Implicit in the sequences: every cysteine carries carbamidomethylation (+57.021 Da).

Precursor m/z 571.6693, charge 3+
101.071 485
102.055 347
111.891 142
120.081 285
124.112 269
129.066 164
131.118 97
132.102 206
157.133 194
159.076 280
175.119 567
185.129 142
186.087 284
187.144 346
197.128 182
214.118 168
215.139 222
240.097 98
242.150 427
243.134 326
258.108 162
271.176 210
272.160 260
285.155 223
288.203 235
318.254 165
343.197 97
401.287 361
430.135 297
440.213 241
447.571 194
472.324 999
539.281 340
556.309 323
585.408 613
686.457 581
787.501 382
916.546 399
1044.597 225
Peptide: TGLANVLQETTLALLR (very strong)
Modifications: none
Chemical formula: C75H133N21O24
Monoisotopic mass: 1711.9832 Da
Precursor error: +1.7 ppm
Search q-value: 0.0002
From protein: DUF1517 domain-containing protein (Synpcc7942_1059, Q31PD0)
Location: 158-173
Species: Synechococcus elongatus
Measured neutral mass: 1711.986 Da
Residues the ladder does not order: T1-G2, N5-V6
Peak assignments: 101.071 imm. Q | 102.055 imm. E | 157.133 internal LA-CO | 159.076 b2 | 175.119 y1 | 185.129 internal LA | 186.087 internal AN | 187.144 internal TL-CO | 197.128 internal TL-H2O | 214.118 internal NV | 215.139 internal TL | 240.097 internal QE-H2O | 242.150 internal LQ | 258.108 internal QE | 271.176 y2-NH3 | 272.160 b3 | 285.155 internal ANV | 288.203 y2 | 343.197 b4 | 401.287 y3 | 440.213 b5-NH3 | 472.324 y4 | 539.281 b6-NH3 | 556.309 b6 | 585.408 y5 | 686.457 y6 | 787.501 y7 | 916.546 y8 | 1044.597 y9

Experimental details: The sample analysed here came from Synechococcus elongatus PCC 7942 = FACHB-805. Experimental condition: strain: PCC 7942; material: isolated thylakoid membranes; genotype: wild type; medium: BG11; treatment: growth light (40 µmol photons m-2 s-1); time: 14 days. Protease used: trypsin. The mass spectrometer used for acquisition was Q Exactive.